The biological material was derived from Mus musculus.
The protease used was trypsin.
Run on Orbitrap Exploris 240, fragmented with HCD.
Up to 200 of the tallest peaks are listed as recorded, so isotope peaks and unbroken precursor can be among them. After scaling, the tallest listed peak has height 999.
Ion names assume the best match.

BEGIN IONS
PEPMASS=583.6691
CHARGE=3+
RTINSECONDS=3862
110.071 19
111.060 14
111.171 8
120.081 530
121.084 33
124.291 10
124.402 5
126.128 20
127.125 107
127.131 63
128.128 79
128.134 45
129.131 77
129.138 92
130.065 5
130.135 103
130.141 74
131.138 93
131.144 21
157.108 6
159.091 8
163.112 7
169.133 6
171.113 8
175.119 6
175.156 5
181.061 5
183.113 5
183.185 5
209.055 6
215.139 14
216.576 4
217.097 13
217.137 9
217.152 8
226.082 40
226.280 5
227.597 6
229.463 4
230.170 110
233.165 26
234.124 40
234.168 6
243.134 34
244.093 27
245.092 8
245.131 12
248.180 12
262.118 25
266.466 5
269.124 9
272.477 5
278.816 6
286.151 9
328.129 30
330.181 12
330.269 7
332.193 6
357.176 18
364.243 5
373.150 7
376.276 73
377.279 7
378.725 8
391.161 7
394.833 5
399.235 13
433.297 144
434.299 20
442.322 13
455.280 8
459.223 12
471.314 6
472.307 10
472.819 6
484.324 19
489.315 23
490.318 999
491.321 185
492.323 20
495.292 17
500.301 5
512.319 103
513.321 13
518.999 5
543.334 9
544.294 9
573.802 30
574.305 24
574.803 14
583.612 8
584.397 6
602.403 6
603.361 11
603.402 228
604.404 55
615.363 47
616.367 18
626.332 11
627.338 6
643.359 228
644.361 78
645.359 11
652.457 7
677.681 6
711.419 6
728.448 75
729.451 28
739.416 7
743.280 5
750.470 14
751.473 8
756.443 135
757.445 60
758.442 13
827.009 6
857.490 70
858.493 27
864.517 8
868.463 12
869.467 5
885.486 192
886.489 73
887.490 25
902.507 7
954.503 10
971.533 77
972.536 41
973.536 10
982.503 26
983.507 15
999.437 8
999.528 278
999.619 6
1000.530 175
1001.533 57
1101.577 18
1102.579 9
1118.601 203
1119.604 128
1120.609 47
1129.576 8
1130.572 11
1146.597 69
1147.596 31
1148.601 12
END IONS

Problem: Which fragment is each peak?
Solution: 376.276 is y1, 433.297 is y2, 217.152 is y2^2, 490.318 is y3, 603.402 is y4, 750.470 is y5, 864.517 is y6, 286.151 is b2, 399.235 is b3, 512.319 is b4, 643.359 is b5, 756.443 is b6, 378.725 is b6^2, 885.486 is b7, 999.528 is b8, 1146.597 is b9, 573.802 is b9^2, 472.307 is y3-H2O, 269.124 is b2-NH3, 495.292 is b4-NH3, 626.332 is b5-NH3, 739.416 is b6-NH3, 868.463 is b7-NH3, 982.503 is b8-NH3, 1129.576 is b9-NH3, 484.324 is a4, 615.363 is a5, 728.448 is a6, 857.490 is a7, 971.533 is a8, 1118.601 is a9, 171.113 is internal IG, 215.139 is internal EL-CO, 217.137 is internal LM-CO, 226.082 is internal EN-H2O, 234.124 is internal NF-CO, 243.134 is internal EL, 244.093 is internal EN, 245.131 is internal LM, 262.118 is internal NF, 357.176 is internal LEN, 373.150 is internal ENF-H2O, 391.161 is internal ENF, 120.081 is imm F, 230.170 is tag ion, 126.128 is tag reporter, 127.125 is tag reporter, 127.131 is tag reporter, 128.128 is tag reporter, 128.134 is tag reporter, 129.131 is tag reporter, 129.138 is tag reporter, 130.135 is tag reporter, 130.141 is tag reporter, 131.138 is tag reporter, 131.144 is tag reporter, 121.084 is imm F 13C, 377.279 is y1 13C, 434.299 is y2 13C, 491.321 is y3 13C, 492.323 is y3 13C2, 513.321 is b4 13C, 574.305 is b9^2 13C, 574.803 is b9^2 13C2, 604.404 is y4 13C, 616.367 is a5 13C, 627.338 is b5-NH3 13C, 644.361 is b5 13C, 645.359 is b5 13C2, 729.451 is a6 13C, 751.473 is y5 13C, 757.445 is b6 13C, 758.442 is b6 13C2, 858.493 is a7 13C, 869.467 is b7-NH3 13C, 886.489 is b7 13C, 887.490 is b7 13C2, 972.536 is a8 13C, 973.536 is a8 13C2, 983.507 is b8-NH3 13C, 1000.530 is b8 13C, 1001.533 is b8 13C2, 1119.604 is a9 13C, 1120.609 is a9 13C2, 1130.572 is b9-NH3 13C, 1147.596 is b9 13C, 1148.601 is b9 13C2

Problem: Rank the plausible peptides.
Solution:
1. RELLMLENFIGGK[+229.1629]	very strong, 99%

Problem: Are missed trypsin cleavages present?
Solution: Missed after R1; count 1.